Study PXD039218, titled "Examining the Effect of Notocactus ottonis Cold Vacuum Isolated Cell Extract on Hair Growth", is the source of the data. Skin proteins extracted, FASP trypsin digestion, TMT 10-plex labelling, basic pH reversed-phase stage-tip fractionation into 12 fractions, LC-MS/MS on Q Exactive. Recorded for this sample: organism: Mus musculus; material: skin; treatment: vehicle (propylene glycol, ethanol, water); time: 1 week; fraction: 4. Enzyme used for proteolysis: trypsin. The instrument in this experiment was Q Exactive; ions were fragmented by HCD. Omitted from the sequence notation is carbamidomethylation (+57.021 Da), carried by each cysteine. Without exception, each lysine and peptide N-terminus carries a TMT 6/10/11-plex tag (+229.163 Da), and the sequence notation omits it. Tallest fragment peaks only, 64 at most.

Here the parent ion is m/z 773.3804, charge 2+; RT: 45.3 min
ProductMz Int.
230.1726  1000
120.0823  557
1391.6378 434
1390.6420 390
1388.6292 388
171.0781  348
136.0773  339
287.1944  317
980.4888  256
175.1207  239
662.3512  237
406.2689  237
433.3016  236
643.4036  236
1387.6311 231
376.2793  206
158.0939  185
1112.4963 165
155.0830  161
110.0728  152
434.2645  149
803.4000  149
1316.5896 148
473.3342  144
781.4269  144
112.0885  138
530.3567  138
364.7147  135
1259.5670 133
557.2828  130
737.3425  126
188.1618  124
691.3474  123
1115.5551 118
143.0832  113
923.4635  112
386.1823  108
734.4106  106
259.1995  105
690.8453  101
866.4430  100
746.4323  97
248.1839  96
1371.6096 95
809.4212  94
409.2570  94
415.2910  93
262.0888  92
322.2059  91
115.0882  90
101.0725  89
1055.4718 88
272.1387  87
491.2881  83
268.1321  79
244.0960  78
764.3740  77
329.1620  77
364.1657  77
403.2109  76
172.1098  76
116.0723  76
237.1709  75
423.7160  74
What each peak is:
- 175.1207: y1 +R
- 403.2109: y5
- 737.3425: y9
- 1055.4718: y13
- 1112.4963: y14 +G
- 1259.5670: y15 +F
- 287.1944: b1 +G
- 434.2645: b2 +F
- 491.2881: b3 +G
- 662.3512: b6 +GGG
- 809.4212: b7 +F
- 866.4430: b8 +G
- 923.4635: b9 +G
- 980.4888: b10 +G
- 158.0939: y1-NH3
- 272.1387: y3-NH3
- 329.1620: y4-NH3
- 386.1823: y5-NH3
- 259.1995: a1
- 406.2689: a2
- 781.4269: a7
- 764.3740: precursor-H2O²⁺
- 112.0885: imm R-NH3
- 120.0823: imm F
- 136.0773: imm Y
- 230.1726: intact tag
Ranked matches:
  GFGGGGFGGGYGGGGR, 0.99
Mods: only the fixed ones
Calculated monoisotopic mass: 1544.7323 Da
Precursor error: +9.0 ppm
Intensity explained: 48%
Source protein: Keratin, type II cytoskeletal 1b (Krt77, Q6IFZ6)
Residues: 100-115
Neutral mass: 1544.746 Da
Order not fixed by the main ion series: none